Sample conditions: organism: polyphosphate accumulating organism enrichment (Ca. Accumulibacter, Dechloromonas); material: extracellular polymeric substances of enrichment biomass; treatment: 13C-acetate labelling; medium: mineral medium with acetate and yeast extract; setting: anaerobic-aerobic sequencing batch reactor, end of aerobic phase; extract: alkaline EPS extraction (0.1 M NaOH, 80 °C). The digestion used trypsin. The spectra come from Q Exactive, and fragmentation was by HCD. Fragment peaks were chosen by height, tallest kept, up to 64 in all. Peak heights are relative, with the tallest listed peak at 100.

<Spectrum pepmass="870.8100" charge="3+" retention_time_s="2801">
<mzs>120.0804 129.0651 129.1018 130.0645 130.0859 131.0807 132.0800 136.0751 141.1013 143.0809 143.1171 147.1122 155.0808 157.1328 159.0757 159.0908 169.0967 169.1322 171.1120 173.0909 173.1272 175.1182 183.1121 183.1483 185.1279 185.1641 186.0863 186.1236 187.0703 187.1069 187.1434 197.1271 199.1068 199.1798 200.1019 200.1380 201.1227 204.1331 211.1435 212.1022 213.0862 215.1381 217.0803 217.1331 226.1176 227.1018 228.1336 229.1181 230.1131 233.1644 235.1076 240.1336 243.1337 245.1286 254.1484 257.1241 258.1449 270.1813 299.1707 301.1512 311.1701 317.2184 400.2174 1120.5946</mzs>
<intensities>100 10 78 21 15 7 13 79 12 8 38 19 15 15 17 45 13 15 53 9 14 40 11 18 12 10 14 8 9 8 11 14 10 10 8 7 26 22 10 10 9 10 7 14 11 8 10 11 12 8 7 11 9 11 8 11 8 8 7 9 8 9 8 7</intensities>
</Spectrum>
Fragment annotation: [(147.1122, "y1 +K"), (204.1331, "y2 +G"), (317.2184, "y3 +L"), (171.1120, "b2 +VA"), (270.1813, "b3 +V"), (129.1018, "y1-H2O"), (130.0859, "y1-NH3"), (186.1236, "y2-H2O"), (187.1069, "y2-NH3"), (143.1171, "a2"), (200.1019, "int GAA"), (212.1022, "int TGA-H2O"), (230.1131, "int TGA"), (240.1336, "int VTG-H2O"), (257.1241, "int AGQ"), (258.1449, "int VTG"), (299.1707, "int GQI"), (301.1512, "int TGAA"), (120.0804, "imm(F)"), (136.0751, "imm(Y)")]
Leading candidate: VAVTGAAGQIGYSLLFRIASGEMLGK as its M+1 isotope
Posterior probability: 55%
Competing matches: nothing close
Measured neutral mass: 2609.408 Da (M+1 peak)